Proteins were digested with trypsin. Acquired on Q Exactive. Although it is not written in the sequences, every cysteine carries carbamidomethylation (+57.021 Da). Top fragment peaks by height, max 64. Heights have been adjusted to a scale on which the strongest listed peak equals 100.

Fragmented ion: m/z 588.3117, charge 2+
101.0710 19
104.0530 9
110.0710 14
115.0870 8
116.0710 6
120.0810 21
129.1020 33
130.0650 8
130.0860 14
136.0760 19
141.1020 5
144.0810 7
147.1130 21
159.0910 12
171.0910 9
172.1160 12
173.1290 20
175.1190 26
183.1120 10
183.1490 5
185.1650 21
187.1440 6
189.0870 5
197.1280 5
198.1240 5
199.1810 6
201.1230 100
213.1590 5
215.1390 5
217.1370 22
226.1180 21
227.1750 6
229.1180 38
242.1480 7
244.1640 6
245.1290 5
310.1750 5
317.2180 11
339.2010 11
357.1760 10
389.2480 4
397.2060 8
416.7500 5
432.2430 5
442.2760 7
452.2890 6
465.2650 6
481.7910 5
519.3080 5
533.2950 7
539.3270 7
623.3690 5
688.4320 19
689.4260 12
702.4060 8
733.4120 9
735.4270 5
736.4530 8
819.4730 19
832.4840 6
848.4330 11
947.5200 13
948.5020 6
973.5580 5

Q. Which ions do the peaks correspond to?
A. y1 +K (147.1130) | y3 +GI (317.2180) | y4 +D (432.2430) | y5 +T (533.2950) | y7 +SL (733.4120) | y8 +D (848.4330) | y9 +V (947.5200) | b2 +DL (229.1180) | y1-H2O (129.1020) | y1-NH3 (130.0860) | b3-H2O (310.1750) | a2 (201.1230)

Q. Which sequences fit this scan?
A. DLVDSLTDGIK (secure)